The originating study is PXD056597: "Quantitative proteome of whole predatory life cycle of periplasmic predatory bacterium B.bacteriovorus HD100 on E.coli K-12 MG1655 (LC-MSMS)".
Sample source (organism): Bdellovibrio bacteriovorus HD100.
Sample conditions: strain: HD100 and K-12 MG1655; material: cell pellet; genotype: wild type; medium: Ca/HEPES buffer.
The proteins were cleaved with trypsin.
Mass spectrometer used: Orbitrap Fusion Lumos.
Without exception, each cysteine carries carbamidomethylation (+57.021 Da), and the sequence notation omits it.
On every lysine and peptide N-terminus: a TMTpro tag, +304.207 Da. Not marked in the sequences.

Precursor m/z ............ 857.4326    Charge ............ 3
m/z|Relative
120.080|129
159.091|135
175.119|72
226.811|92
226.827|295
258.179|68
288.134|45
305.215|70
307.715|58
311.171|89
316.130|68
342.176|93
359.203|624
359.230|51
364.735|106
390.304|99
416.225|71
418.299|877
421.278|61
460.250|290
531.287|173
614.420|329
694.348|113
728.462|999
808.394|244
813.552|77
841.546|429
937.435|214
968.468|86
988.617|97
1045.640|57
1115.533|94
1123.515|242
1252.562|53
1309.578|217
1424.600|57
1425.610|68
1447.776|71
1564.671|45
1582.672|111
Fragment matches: y_1+ +R at 175.119 | y_3+ +PS at 359.203 | y_4+ +T at 460.250 | y_5+ +A at 531.287 | y_6+ +Y at 694.348 | y_7+ +N at 808.394 | y_8+ +E at 937.435 | y_9+ +W at 1123.515 | y_10+ +E at 1252.562 | y_11+ +G at 1309.578 | y_12+ +D at 1424.600 | y_14+ +GT at 1582.672 | b_1+ +L at 418.299 | b_3+ +PV at 614.420 | b_4+ +N at 728.462 | b_5+ +I at 841.546 | b_6+ +F at 988.617 | b_7+ +G at 1045.640 | b_11+ at 1447.776 | y_3-NH3+ at 342.176 | y_14-H2O+ at 1564.671 | a_1+ at 390.304 | a_5+ at 813.552 | int. EW-CO at 288.134 | int. PVN at 311.171 | int. EW at 316.130 | imm F at 120.080 | imm W at 159.091 | intact tag at 305.215 | y_12+ iso1 at 1425.610
Interpretation: LPVNIFGTDGEWENYATPSR
Assignment confidence: 0.99
Modifications: only the fixed ones | Formula: C110[13C]7H173N27[15N]2O36 | Precursor error: -0.5 ppm | Intensity explained: 86% | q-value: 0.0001 | Protein's organism: Bdellovibrio bacteriovorus | Observed mass: 2569.276 Da